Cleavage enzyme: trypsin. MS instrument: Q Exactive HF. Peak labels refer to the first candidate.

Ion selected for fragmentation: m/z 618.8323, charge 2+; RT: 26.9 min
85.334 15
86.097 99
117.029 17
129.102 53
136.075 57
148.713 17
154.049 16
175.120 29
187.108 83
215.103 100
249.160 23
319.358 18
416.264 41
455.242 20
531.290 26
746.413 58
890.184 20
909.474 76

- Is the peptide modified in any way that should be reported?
  No modifications to list.

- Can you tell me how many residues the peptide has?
  It contains 10 residues.

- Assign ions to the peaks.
  175.12 (y1), 416.26 (y3), 531.29 (y4), 746.41 (y6), 909.47 (y7), 455.24 (y7++), 215.10 (b2), 187.11 (a2), 86.10 (L/I immonium), 136.08 (Y immonium)

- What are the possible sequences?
  #1 DVIYSKDLQR: secure

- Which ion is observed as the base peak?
  The annotation at m/z 215.103 is b2, which stands for the first 2 residues (DV), charge 1+.

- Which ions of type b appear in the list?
  b2.

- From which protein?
  Vitamin K-dependent protein S (Pros1, P53813, Rattus norvegicus), residues 592 to 601 (not unique: other genes encoding it, 1).

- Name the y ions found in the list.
  y1, y3, y4, y6 and y7.